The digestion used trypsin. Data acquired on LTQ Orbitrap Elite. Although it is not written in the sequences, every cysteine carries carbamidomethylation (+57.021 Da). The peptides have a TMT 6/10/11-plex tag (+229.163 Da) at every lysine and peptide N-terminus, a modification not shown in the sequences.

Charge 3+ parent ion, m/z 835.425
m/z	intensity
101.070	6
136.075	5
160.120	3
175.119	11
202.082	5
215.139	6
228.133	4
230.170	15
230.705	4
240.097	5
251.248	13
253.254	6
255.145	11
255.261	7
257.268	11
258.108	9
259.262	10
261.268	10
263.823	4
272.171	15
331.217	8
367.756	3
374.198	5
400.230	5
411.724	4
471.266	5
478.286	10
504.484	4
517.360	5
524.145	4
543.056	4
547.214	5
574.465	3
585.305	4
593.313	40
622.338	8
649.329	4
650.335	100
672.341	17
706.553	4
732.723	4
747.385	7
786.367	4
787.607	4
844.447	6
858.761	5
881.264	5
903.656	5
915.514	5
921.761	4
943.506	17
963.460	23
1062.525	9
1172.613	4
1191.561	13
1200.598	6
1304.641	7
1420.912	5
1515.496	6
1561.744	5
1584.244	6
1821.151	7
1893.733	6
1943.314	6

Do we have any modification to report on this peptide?
Yes. Present: deamidation on N3.

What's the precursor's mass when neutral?
Taking the proton mass 1.00728 off the m/z and then multiplying by 3 gives 2503.253 Da.

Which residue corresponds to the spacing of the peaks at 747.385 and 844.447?
The difference is 97.062, which corresponds to proline (P), residue mass 97.053.

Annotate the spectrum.
101.070 -> immonium Q | 136.075 -> immonium Y | 175.119 -> y1 | 202.082 -> internal SN | 228.133 -> internal VQ | 230.170 -> intact tag | 240.097 -> internal QE-H2O | 255.145 -> y2-NH3 | 258.108 -> internal QE | 272.171 -> y2 | 331.217 -> b1 | 400.230 -> y3 | 471.266 -> y4 | 478.286 -> b2 | 585.305 -> y5 | 593.313 -> b3 | 622.338 -> a4 | 650.335 -> b4 | 672.341 -> y6 | 747.385 -> b5 | 844.447 -> b6 | 915.514 -> a7 | 943.506 -> b7 | 963.460 -> y8 | 1062.525 -> y9 | 1172.613 -> a9 | 1191.561 -> y10 | 1200.598 -> b9 | 1304.641 -> y11 | 1561.744 -> y13

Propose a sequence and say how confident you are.
* TFN[Deamidated]GPPVQEIEVQYSNAQPR [0.99]

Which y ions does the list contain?
y1, y2, y3, y4, y5, y6, y8, y9, y10, y11 and y13.